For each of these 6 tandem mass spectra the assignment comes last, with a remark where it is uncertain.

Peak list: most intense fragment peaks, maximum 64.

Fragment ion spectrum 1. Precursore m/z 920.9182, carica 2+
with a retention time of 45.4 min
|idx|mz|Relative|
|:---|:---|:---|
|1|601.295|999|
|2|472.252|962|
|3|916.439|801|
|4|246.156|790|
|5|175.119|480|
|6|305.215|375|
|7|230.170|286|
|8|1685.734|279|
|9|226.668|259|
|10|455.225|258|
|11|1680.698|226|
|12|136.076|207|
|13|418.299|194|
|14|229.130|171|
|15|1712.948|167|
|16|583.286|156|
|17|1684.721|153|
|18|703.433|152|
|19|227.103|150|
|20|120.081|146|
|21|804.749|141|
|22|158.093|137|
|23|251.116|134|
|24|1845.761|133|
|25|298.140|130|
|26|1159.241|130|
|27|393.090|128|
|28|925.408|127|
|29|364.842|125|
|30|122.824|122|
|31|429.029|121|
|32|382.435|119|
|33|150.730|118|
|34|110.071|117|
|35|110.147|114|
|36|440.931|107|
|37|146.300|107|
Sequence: (+304.21)-C(+45.99)ENLDSLDEPEAR
Confidence: fairly high
Calculated mass: 1839.8304 Da
Share of listed intensity explained: 59%
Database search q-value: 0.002
Organism: Homo sapiens
Precursor neutral mass: 1839.822 Da
Peptide ends: one end was not made by the enzyme
Matched peaks:
y5+ 601.295
y4+ 472.252
y8+ 916.439
y2+ 246.156
y1+ 175.119
whole tag 305.215
y4-NH3+ 455.225
y2-NH3+ 229.130
y5-H2O+ 583.286
internal EP 227.103
y1-NH3+ 158.093
internal PEA 298.140
b5+ 925.408

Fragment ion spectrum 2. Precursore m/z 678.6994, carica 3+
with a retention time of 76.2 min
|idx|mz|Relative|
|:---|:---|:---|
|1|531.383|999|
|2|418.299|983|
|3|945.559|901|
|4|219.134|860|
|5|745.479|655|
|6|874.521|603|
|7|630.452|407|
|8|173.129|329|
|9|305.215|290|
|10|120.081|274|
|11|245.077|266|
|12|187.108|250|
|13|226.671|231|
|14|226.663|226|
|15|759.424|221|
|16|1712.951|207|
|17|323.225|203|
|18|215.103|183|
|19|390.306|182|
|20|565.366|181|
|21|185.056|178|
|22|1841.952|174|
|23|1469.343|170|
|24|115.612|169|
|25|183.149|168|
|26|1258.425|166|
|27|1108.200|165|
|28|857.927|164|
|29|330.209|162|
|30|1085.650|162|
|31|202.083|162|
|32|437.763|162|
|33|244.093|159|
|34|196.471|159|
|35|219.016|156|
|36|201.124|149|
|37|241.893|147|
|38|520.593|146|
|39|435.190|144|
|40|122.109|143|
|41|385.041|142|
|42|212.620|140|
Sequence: (+304.21)-LIVDEAINEDNSVVSL
Confidence: fairly high
Calculated mass: 2033.0853 Da
Share of listed intensity explained: 59%
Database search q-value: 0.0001
Organism: Homo sapiens
Precursor neutral mass: 2033.076 Da
Peptide ends: one end was not made by the enzyme
Matched peaks:
b2+ 531.383
b1+ 418.299
b6+ 945.559
y2+ 219.134
b4+ 745.479
b5+ 874.521
b3+ 630.452
whole tag 305.215
internal DE 245.077
internal SV 187.108
internal VD 215.103
a1+ 390.306
internal NS 202.083
internal NE 244.093
y2-H2O+ 201.124

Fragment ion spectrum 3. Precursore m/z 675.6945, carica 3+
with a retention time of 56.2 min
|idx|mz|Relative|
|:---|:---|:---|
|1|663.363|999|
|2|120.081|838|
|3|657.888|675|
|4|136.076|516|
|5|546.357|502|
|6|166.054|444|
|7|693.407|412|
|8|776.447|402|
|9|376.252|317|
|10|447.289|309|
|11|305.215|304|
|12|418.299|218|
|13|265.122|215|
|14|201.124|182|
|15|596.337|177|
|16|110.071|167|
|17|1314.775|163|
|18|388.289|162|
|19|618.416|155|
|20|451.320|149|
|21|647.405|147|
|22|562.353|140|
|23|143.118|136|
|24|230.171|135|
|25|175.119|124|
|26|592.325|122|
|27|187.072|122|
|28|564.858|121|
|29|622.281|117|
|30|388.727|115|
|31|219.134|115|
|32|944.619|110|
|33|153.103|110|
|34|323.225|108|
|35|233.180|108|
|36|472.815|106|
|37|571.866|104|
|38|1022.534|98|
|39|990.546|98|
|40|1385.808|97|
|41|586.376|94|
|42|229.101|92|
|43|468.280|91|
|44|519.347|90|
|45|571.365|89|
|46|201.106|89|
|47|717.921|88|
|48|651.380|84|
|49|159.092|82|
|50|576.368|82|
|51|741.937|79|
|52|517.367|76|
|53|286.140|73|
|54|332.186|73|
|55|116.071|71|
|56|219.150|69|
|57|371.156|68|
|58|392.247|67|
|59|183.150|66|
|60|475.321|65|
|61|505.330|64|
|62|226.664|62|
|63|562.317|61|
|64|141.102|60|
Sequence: (+304.21)-RVIISAPSADAPMFVM(+15.99)
Confidence: medium
Precursor neutral mass: 2024.062 Da
Matched peaks:
immonium F 120.081
b10++ 657.888
y1+ 166.054
b11++ 693.407
whole tag 305.215
y2+ 265.122
y2-CH4SO+ 201.124
b10+ 1314.775
b8++ 564.858
b6+ 944.619
b6++ 472.815
b11+ 1385.808
b12++ 741.937
internal PSAD 371.156

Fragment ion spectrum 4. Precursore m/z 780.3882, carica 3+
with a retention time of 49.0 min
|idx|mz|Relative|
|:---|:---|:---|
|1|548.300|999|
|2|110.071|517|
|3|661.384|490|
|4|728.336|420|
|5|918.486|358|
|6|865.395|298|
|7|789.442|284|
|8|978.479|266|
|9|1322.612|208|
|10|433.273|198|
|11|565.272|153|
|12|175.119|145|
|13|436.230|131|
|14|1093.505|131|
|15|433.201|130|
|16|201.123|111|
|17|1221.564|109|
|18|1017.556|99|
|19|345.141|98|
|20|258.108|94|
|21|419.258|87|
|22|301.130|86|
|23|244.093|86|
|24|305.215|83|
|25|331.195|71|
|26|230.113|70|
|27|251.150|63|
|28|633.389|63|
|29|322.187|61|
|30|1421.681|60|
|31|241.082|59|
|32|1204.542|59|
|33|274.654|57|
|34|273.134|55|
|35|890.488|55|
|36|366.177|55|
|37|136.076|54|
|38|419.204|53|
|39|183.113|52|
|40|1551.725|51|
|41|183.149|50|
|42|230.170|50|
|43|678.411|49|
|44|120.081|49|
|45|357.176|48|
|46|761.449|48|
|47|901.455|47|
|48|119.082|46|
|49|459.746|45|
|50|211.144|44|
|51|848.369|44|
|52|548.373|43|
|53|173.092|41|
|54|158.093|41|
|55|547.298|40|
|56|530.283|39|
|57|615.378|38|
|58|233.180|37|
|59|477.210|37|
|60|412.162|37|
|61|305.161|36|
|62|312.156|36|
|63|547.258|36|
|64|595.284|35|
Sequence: (+304.21)-QDLQEVTQDLHYENFR
Confidence: high
Calculated mass: 2338.1514 Da
Share of listed intensity explained: 87%
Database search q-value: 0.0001
Organism: Homo sapiens
Precursor neutral mass: 2338.143 Da
Peptide ends: one end was not made by the enzyme
Matched peaks:
b2+ 548.300
immonium H 110.071
b3+ 661.384
y5+ 728.336
b5+ 918.486
y6+ 865.395
b4+ 789.442
y7+ 978.479
y10+ 1322.612
b1+ 433.273
y4+ 565.272
y1+ 175.119
y3+ 436.230
y8+ 1093.505
y6++ 433.201
internal VT 201.123
y9+ 1221.564
b6+ 1017.556
internal TQD 345.141
internal QE 258.108
internal HY 301.130
internal QD 244.093
whole tag 305.215
internal TQ 230.113
internal LH 251.150
a3+ 633.389
y2+ 322.187
y11+ 1421.681
y9-NH3+ 1204.542
internal HY-CO 273.134
a5+ 890.488
internal DLH 366.177
immonium Y 136.076
y3-NH3+ 419.204
internal VT-H2O 183.113
immonium F 120.081
internal DLQ 357.176
a4+ 761.449
b5-NH3+ 901.455
y6-NH3+ 848.369
y1-NH3+ 158.093
y2-NH3+ 305.161
y8++ 547.258

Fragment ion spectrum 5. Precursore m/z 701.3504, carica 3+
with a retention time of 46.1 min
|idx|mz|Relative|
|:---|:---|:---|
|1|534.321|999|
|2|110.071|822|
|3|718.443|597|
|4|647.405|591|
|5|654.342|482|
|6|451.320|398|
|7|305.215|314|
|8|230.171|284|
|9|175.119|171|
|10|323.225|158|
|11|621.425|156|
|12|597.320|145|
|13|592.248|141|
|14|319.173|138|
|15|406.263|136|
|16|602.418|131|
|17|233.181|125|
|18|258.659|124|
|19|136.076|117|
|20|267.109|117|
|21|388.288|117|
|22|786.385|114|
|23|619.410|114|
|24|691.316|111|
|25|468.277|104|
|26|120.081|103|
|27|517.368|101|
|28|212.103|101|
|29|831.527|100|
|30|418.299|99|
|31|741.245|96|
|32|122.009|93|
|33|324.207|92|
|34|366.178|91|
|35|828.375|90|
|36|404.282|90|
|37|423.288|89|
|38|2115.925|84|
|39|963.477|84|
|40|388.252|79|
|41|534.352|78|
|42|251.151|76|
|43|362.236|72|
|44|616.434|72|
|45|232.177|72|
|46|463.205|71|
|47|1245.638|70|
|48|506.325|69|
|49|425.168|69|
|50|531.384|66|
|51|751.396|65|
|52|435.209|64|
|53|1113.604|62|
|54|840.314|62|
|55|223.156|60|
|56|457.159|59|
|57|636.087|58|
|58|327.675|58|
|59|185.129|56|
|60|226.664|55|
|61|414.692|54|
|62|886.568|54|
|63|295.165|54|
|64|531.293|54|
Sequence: (+304.21)-TQIAIC(+45.99)PNNHEVHIY
Confidence: high
Calculated mass: 2101.0410 Da
Share of listed intensity explained: 51%
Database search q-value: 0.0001
Organism: Homo sapiens
Precursor neutral mass: 2101.029 Da
Peptide ends: one end was not made by the enzyme
Matched peaks:
b2+ 534.321
immonium H 110.071
b4+ 718.443
b3+ 647.405
whole tag 305.215
internal PNNHE 592.248
b1+ 406.263
immonium Y 136.076
internal HE 267.109
b11++ 786.385
a3+ 619.410
internal PNNHEV 691.316
internal PN 212.103
b5+ 831.527
internal HEV 366.178
internal HI 251.151
internal PNNH 463.205
a2+ 506.325
internal HI-CO 223.156
internal IA 185.129
y2+ 295.165
y4+ 531.293

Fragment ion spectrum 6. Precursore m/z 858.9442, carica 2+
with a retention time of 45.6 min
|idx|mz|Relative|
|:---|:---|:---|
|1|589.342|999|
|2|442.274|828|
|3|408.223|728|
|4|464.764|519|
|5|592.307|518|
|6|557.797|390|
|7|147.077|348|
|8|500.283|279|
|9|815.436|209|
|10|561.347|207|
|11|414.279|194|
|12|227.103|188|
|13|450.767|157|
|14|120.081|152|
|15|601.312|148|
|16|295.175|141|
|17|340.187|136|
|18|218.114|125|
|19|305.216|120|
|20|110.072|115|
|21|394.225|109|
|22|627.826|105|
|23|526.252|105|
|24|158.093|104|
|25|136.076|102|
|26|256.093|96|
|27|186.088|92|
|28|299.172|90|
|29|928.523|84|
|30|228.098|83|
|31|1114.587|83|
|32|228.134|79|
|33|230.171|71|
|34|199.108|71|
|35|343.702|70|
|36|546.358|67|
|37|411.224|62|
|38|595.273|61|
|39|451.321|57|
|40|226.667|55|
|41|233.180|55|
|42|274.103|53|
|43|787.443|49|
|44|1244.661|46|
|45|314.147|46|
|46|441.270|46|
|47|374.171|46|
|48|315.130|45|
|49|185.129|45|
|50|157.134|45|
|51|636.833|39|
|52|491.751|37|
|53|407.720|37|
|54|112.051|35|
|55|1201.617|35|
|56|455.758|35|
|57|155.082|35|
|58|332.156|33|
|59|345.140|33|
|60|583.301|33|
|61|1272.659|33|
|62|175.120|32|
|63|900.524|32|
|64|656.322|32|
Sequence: (+304.21)-HFPELADSAINAQ
Confidence: high
Calculated mass: 1715.8803 Da
Share of listed intensity explained: 71%
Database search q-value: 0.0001
Organism: Homo sapiens
Precursor neutral mass: 1715.874 Da
Peptide ends: one end was not made by the enzyme
Matched peaks:
b2+ 589.342
b1+ 442.274
b8-H2O++ 592.307
b7++ 557.797
y1+ 147.077
b6++ 500.283
b4+ 815.436
a2+ 561.347
a1+ 414.279
internal PE 227.103
immonium F 120.081
b8++ 601.312
internal PEL 340.187
y2+ 218.114
whole tag 305.216
immonium H 110.072
b9-H2O++ 627.826
internal PELAD 526.252
internal NA-CO 158.093
internal ADS-H2O 256.093
internal NA 186.088
internal AIN 299.172
b5+ 928.523
b7+ 1114.587
internal IN 228.134
internal PE-CO 199.108
internal PELA 411.224
internal ADS 274.103
a4+ 787.443
a9+ 1244.661
y3-H2O+ 314.147
internal FPE 374.171
y3-NH3+ 315.130
internal LA 185.129
internal LA-CO 157.134
b9++ 636.833
b8+ 1201.617
y3+ 332.156
internal ADSA 345.140
b9+ 1272.659
a5+ 900.524

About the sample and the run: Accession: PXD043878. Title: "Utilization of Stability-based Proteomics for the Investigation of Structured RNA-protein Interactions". The sample was taken from Homo sapiens. Experimental condition: strain: LNCaP; material: nuclear lysate. For digestion, trypsin was used. Setup: Orbitrap Exploris 480, HCD.